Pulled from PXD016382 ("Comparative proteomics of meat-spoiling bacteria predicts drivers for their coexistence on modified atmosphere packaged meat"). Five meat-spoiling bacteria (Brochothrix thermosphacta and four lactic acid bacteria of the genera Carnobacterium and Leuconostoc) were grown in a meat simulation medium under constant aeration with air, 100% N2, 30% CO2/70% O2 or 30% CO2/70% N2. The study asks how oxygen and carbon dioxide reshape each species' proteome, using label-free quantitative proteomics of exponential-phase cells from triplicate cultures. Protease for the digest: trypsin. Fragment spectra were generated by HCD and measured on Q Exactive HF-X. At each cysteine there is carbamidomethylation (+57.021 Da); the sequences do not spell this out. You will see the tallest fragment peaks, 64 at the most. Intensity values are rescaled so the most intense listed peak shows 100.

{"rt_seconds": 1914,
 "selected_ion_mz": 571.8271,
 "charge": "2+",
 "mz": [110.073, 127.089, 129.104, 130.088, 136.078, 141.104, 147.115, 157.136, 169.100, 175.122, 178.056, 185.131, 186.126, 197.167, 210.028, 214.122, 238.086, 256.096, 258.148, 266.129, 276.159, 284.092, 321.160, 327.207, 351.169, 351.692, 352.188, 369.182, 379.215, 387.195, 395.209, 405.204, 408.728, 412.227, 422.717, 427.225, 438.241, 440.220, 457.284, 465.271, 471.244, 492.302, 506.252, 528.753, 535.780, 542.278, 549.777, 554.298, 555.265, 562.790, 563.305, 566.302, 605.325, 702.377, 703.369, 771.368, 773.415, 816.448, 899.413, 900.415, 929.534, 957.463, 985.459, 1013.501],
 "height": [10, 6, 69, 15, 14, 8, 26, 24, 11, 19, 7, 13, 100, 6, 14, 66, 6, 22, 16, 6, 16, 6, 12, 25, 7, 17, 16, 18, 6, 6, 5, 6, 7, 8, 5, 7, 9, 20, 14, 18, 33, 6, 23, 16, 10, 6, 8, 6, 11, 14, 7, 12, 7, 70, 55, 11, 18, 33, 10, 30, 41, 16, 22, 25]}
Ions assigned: y1 +K at 147.115, y3 +YQ at 438.241, y4 +Q at 566.302, y5 +H at 703.369, y5++ at 352.188, y6 +L at 816.448, y6++ at 408.728, y7 +I at 929.534, y7++ at 465.271, b2 +NV at 214.122, b3 +I at 327.207, y1-H2O at 129.104, y1-NH3 at 130.088, y2-NH3 at 258.148, a2 at 186.126, LHQ internal at 379.215, ILHQ internal at 492.302, LHQY internal at 542.278, imm. H at 110.073, imm. Y at 136.078
Possible peptides: {"NVILHQYQK": "99%"}
Modifications: none
Molecular formula: C52H83N15O14
Theoretical neutral mass: 1141.6244 Da
Backbone bonds with an ion: 6 of 8
Taxon: Brochothrix thermosphacta
Precursor neutral mass: 1141.640 Da
Peptide ends: one end was not made by the enzyme
Residues whose order the peaks leave open: N1-V2, Y7-Q8